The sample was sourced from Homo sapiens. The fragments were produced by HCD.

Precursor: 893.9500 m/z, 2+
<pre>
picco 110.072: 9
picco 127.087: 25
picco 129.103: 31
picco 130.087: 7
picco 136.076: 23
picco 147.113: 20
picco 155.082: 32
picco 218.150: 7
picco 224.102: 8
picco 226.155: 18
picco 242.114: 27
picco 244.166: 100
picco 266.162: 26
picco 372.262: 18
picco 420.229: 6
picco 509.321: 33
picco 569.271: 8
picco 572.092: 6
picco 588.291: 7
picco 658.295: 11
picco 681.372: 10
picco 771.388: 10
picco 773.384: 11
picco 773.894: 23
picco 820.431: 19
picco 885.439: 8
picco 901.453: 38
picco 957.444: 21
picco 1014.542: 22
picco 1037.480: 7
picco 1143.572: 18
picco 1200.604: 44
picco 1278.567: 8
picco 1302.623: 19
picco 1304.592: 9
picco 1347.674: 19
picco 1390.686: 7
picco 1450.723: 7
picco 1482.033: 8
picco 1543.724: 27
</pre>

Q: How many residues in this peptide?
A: 17 residues.

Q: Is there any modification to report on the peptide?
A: No.

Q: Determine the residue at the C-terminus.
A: Lysine (K).

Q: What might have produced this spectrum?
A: GPSPTFGELGYGDHKPK 90%

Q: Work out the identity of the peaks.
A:
m/z 110.072: Imm-H
m/z 127.087: a2
m/z 129.103: y1-H2O
m/z 130.087: y1-NH3
m/z 136.076: Imm-Y
m/z 147.113: y1
m/z 155.082: b2
m/z 224.102: b3-H2O
m/z 226.155: y2-H2O
m/z 242.114: b3
m/z 244.166: y2
m/z 266.162: int. HK
m/z 372.262: y3
m/z 509.321: y4
m/z 569.271: b6-H2O
m/z 681.372: y6
m/z 773.384: y14²⁺
m/z 885.439: precursor-NH3²⁺
m/z 901.453: y8
m/z 1014.542: y9
m/z 1143.572: y10
m/z 1200.604: y11
m/z 1278.567: b13
m/z 1347.674: y12
m/z 1543.724: b15

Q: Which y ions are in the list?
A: y1, y2, y3, y4, y6, y8, y9, y10, y11, y12 and y14.

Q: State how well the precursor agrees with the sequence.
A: The m/z calculates to 893.9416, so the error is +9.4 ppm.

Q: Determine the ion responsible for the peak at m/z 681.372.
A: m/z 681.372 = y6; the last 6 residues (GDHKPK), charge 1+.